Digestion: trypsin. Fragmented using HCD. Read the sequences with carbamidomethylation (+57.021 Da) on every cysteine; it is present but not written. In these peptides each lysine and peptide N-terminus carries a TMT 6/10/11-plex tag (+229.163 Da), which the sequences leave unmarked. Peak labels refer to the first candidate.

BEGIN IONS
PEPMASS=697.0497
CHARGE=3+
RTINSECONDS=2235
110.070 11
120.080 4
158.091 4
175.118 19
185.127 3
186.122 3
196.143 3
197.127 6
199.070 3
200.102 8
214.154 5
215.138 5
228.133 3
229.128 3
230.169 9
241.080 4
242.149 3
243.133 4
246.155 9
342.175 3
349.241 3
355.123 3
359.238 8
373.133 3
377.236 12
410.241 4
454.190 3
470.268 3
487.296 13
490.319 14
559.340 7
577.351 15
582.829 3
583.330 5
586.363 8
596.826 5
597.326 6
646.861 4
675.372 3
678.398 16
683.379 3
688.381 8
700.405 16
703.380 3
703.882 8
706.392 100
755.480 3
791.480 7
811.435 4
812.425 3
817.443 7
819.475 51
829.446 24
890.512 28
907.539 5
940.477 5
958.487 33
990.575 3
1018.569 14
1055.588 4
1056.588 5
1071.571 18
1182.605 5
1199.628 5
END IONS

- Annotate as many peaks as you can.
  175.118 is y1 +R | 246.155 is y2 +A | 359.238 is y3 +L | 487.296 is y4 +Q | 586.363 is y5 +V | 700.405 is y6 +N | 829.446 is y7 +E | 958.487 is y8 +E | 1071.571 is y9 +L | 1199.628 is y10 +Q | 377.236 is b1 +F | 490.319 is b2 +L | 577.351 is b3 +S | 706.392 is b4 +E | 819.475 is b5 +L | 890.512 is b6 +A | 1018.569 is b7 +Q | 158.091 is y1-NH3 | 229.128 is y2-NH3 | 470.268 is y4-NH3 | 683.379 is y6-NH3 | 811.435 is y7-H2O | 812.425 is y7-NH3 | 940.477 is y8-H2O | 1182.605 is y10-NH3 | 559.340 is b3-H2O | 688.381 is b4-H2O | 349.241 is a1 | 678.398 is a4 | 791.480 is a5 | 990.575 is a7 | 185.127 is LA internal | 200.102 is AQ internal | 214.154 is QL-CO internal | 215.138 is EL-CO internal | 228.133 is VQ internal | 242.149 is QL internal | 243.133 is EL internal | 342.175 is NVQ internal | 355.123 is EEN-H2O internal | 373.133 is EEN internal | 120.080 is F immonium | 230.169 is whole tag

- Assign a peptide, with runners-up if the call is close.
  FLSELAQLEENVQLAR (confidence 0.99)

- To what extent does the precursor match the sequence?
  Theory gives m/z 697.0545; the error is then -7.0 ppm.

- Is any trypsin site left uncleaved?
  No, none.

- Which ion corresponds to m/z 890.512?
  m/z 890.512, ion b6, the first 6 residues (FLSELA), charge 1+.